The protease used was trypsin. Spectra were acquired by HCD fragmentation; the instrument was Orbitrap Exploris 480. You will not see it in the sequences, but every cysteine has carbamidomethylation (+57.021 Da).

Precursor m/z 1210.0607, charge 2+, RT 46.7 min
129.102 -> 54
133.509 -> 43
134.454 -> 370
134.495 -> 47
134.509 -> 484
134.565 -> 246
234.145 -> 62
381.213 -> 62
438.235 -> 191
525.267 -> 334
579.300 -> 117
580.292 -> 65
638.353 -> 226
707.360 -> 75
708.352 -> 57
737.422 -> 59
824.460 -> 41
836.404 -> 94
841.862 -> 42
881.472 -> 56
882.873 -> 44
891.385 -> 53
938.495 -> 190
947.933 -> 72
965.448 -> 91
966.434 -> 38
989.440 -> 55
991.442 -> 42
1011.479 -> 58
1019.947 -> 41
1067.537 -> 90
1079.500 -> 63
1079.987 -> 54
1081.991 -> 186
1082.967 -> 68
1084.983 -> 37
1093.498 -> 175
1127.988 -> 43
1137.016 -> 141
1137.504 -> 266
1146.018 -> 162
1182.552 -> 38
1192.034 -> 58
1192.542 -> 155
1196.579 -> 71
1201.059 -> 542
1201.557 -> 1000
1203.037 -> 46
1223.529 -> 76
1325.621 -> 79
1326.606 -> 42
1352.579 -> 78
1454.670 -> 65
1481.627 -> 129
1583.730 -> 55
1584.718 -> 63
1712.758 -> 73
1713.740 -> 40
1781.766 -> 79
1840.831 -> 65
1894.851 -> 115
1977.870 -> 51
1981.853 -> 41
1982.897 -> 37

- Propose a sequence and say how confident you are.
  KQGQHQQ(deam)EEEEEGGSVLSGFSK (confidence 0.95)

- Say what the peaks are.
  1201.557 precursor-NH3++ | 1201.059 precursor-H2O++ | 525.267 y5 | 1137.504 y21-NH3++ | 638.353 y6 | 438.235 y4 | 938.495 y10 | 1081.991 y20++ | 1093.498 b20++ | 1146.018 y21++ | 1137.016 b21++ | 1481.627 b12 | 579.300 b5 | 1894.851 b17 | 836.404 b7 | 965.448 b8 | 1067.537 y11 | 1781.766 b16 | 1325.621 y13 | 1352.579 b11 | 1223.529 b10 | 707.360 b6 | 1712.758 y16 | 947.933 b17++ | 1196.579 y12 | 1454.670 y14 | 1840.831 y17 | 234.145 y2 | 381.213 y3 | 737.422 y7 | 881.472 y9 | 1583.730 y15 | 989.440 y18++ | 129.102 y1-H2O | 891.385 b16++ | 1977.870 y18 | 882.873 b16-NH3++ | 1127.988 b21-H2O++ | 841.862 b15++ | 991.442 b18++ | 1019.947 b19++ | 824.460 y8 | 1981.853 b18 | 1084.983 b20-NH3++

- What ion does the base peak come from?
  That peak, m/z 1201.557, is precursor-NH3++: the whole peptide after loss of ammonia.